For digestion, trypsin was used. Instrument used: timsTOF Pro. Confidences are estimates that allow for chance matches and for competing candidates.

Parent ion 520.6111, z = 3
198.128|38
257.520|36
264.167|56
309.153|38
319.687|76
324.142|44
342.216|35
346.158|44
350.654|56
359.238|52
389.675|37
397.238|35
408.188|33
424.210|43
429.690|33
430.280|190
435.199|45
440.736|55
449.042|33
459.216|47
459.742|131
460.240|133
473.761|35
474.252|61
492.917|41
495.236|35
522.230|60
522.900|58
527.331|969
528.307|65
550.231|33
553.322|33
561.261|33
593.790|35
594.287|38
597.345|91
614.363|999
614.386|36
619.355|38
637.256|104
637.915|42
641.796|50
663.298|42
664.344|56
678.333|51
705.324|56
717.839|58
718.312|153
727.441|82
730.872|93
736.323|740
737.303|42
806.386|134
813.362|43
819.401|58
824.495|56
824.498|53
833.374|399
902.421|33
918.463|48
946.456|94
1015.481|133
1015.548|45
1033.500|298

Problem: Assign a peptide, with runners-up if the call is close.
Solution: VSDRYDPLSPAALR
ID confidence: 99%

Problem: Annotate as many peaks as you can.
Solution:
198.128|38 ?
257.520|36 ?
264.167|56 y5(2+)
309.153|38 ?
319.687|76 ?
324.142|44 ?
342.216|35 y3-NH3
346.158|44 ?
350.654|56 ?
359.238|52 y3
389.675|37 ?
397.238|35 ?
408.188|33 b7-H2O(2+)
424.210|43 ?
429.690|33 ?
430.280|190 y4
435.199|45 int DRY
440.736|55 ?
449.042|33 ?
459.216|47 ?
459.742|131 ?
460.240|133 ?
473.761|35 ?
474.252|61 ?
492.917|41 ?
495.236|35 ?
522.230|60 int SDRY
522.900|58 ?
527.331|969 y5
528.307|65 ?
550.231|33 ?
553.322|33 ?
561.261|33 ?
593.790|35 ?
594.287|38 ?
597.345|91 ?
614.363|999 y6
614.386|36 ?
619.355|38 ?
637.256|104 ?
637.915|42 ?
641.796|50 ?
663.298|42 ?
664.344|56 ?
678.333|51 ?
705.324|56 ?
717.839|58 ?
718.312|153 b6-H2O
727.441|82 y7
730.872|93 y13(2+)
736.323|740 b6
737.303|42 ?
806.386|134 ?
813.362|43 ?
819.401|58 ?
824.495|56 ?
824.498|53 y8
833.374|399 b7
902.421|33 ?
918.463|48 a8
946.456|94 b8
1015.481|133 b9-H2O
1015.548|45 ?
1033.500|298 b9

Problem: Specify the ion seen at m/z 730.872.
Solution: m/z 730.872: y13(2+), the last 13 residues (SDRYDPLSPAALR), charge 2+.

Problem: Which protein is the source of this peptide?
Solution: phosphoenolpyruvate--protein phosphotransferase (ptsP, A0A0H3C823), residues 649 to 662.

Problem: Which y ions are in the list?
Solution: y3, y4, y5, y6, y7, y8 and y13.